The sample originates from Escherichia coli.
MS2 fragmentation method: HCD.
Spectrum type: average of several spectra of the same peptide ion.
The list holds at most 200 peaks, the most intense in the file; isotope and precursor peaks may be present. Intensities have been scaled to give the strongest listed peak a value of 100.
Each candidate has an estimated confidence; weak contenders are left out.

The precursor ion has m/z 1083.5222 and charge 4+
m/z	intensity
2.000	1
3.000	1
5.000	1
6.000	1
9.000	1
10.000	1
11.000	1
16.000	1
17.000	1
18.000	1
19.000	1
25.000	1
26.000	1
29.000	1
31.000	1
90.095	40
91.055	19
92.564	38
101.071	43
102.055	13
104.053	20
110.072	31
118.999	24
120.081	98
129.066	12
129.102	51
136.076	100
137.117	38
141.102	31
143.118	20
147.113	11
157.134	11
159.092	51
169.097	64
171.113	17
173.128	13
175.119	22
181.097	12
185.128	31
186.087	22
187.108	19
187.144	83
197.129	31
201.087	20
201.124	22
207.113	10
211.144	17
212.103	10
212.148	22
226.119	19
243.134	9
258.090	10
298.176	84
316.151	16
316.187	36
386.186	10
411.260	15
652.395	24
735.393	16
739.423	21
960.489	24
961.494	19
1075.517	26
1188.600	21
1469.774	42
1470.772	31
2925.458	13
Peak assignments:
175.119  y1
960.489  y8
1075.517  y9
1188.600  y10
1469.774  y13
735.393  y13(2+)
316.187  b3
197.129  b2-H2O
298.176  b3-H2O
411.260  b4-H2O
187.144  a2
141.102  int. PA-CO
157.134  int. AL-CO
169.097  int. PA
173.128  int. SI-CO
185.128  int. AL
187.108  int. SV
201.087  int. AE
201.124  int. SI
211.144  int. IP
258.090  int. PC(+57.02)
386.186  int. PC(+57.02)K
101.071  immonium Q
102.055  immonium E
104.053  immonium M
110.072  immonium H
136.076  immonium Y
159.092  immonium W
961.494  y8+i
1470.772  y13+i
Plausible peptides:
- TLTIPC(+57.02)KSDPDLC(+57.02)MQLDAWDAETSIPALLN(+0.98)GEHSVLYR - 60%